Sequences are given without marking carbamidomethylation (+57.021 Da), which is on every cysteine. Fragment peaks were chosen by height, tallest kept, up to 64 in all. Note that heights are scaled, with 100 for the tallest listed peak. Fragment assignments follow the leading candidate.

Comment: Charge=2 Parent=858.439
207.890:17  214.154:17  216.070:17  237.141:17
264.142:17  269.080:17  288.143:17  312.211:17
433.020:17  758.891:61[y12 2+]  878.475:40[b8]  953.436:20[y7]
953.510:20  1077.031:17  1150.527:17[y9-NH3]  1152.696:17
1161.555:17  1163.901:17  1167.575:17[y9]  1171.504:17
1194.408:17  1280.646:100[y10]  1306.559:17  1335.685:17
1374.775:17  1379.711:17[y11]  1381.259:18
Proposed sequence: AQHVITLDQEKYDR (prob. 90%)
Mods: none
Formula: C74H118N22O25
Calculated monoisotopic mass: 1714.8638 Da
Matched intensity: 44%
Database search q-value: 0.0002
Observed mass: 1714.863 Da

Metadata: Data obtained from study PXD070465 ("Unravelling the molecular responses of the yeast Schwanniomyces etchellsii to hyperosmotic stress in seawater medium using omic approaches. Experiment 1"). Experimental condition: organism: Schwanniomyces etchellsii; strain: CECT 11406; material: yeast cells. Protease used: trypsin. Tandem mass spectra were obtained on TripleTOF 6600+.